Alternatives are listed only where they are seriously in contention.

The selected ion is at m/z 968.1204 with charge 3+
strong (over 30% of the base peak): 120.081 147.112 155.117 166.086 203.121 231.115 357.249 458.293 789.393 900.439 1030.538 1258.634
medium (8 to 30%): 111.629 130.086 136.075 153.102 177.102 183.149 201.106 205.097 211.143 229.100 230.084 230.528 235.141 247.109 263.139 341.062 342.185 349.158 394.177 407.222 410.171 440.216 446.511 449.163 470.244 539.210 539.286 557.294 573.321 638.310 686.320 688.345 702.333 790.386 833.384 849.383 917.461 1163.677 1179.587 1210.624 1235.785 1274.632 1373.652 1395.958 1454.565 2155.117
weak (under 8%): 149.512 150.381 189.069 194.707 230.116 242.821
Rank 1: VMYVEGTAVVM(ox)GFEDPMLQTDDTPIK
How sure: 80%
Also possible: VM(ox)YVEGTAVVMGFEDPMLQTDDTPIK - 10%
The fragments leave the site open.
Species: Homo sapiens
Observed mass: 2901.339 Da
What each peak is, taking the likeliest candidate:
  120.081 immonium F
  130.086 y1-NH3
  136.075 immonium Y
  147.112 y1
  177.102 int. GF-CO
  183.149 int. PI-CO
  201.106 int. PM-CO
  203.121 a2
  205.097 int. GF
  211.143 int. PI
  229.100 int. PM
  231.115 b2
  235.141 int. YV-CO
  247.109 int. VM(ox)
  263.139 int. YV
  342.185 int. PML
  357.249 y3
  394.177 b3
  449.163 int. GFED
  458.293 y4
  470.244 int. PMLQ
  573.321 y5
  688.345 y6
  789.393 y7
  833.384 b8-H2O
  900.439 y8-NH3
  917.461 y8
  1030.538 y9
  1258.634 y11
  1373.652 y12

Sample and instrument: The sample is from Homo sapiens. Proteins were proteolysed with trypsin. The data were collected using HCD fragmentation.